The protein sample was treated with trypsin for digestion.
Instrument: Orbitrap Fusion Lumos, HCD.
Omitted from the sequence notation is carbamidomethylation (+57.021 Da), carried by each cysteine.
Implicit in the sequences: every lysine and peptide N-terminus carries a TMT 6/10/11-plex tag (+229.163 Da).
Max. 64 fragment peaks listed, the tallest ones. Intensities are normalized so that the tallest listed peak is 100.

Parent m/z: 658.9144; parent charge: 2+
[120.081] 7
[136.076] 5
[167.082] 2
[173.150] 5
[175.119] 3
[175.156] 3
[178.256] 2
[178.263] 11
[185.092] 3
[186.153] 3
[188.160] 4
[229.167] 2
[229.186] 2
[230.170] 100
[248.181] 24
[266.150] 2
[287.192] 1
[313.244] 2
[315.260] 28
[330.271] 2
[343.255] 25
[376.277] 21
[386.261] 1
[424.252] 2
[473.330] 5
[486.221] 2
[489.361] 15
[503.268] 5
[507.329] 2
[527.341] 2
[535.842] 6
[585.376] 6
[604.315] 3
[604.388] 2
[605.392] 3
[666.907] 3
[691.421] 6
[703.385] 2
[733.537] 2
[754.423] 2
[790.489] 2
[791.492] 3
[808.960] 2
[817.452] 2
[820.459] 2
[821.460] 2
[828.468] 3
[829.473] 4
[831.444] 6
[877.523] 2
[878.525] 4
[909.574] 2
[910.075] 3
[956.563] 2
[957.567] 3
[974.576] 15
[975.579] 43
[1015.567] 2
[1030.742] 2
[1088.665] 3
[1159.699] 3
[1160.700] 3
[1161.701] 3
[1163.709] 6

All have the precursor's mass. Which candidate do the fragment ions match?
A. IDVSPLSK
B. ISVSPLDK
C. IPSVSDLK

C, namely IPSVSDLK.

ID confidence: 99%
Fragment matches: 230.170 tag ion; 315.260 a1; 343.255 b1; 376.277 y1; 486.221 internal PSVSD; 489.361 y2; 527.341 b3; 604.388 y3; 691.421 y4; 790.489 y5; 828.468 b6; 877.523 y6; 956.563 y7-H2O; 974.576 y7